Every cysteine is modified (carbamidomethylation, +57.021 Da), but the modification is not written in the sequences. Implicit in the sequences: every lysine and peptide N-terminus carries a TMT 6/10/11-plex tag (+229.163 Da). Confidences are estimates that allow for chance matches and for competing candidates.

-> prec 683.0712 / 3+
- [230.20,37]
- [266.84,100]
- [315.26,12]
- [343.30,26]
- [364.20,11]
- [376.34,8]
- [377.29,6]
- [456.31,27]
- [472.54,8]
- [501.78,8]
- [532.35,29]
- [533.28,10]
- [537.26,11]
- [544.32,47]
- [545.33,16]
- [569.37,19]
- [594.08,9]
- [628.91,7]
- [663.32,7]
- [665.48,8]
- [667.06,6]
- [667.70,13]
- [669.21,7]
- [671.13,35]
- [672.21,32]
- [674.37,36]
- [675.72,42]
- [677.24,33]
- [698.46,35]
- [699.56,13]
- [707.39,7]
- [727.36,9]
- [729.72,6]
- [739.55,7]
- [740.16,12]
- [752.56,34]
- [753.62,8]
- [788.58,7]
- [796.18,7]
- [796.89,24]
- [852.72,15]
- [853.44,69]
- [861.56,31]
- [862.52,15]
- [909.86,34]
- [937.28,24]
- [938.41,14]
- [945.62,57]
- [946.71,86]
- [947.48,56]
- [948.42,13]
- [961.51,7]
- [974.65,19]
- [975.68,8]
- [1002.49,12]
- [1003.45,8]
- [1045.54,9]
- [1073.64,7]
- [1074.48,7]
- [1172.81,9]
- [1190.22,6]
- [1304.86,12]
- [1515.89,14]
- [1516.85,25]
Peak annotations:
266.84,y2 2+
853.44,y13 2+
675.72,y10 2+
698.46,b4
677.24,parent-H2O 3+
861.56,b5
532.35,y2
456.31,b2
343.30,b1
796.89,y12 2+
937.28,b13 2+
569.37,b3
974.65,b6
862.52,b5 isotope
1515.89,b12
699.56,b4 isotope
740.16,y11 2+
1002.49,y7
315.26,a1
537.26,y8 2+
533.28,y2 isotope
727.36,y4-NH3
594.08,y9 2+
1045.54,b7
501.78,y7 2+
975.68,b6 isotope
1003.45,y7 isotope
1073.64,y8
Interpretation: ILIEYLASGNPDKR
Confidence: near certain
Alternatives: nothing close
Chemical formula: C87[13C]8H157N21[15N]2O26
Error: +1.9 ppm
Share of listed intensity explained: 47%
Cleavages seen: 9 of 13
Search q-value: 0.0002
Taxon: Paratrimastix pyriformis
Measured neutral mass: 2046.192 Da
Order not fixed by the main ion series: S8-D12

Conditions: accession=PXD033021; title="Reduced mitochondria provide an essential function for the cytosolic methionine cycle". Sample: Paratrimastix pyriformis. Sample details: material: cells; tmt channels: differential centrifugation subcellular fractions (LOPIT). The proteins were cleaved with trypsin. Peptides were fragmented with CID and the spectra were recorded on Orbitrap Fusion. Fragment masses are of low resolution, good to about 0.5 m/z.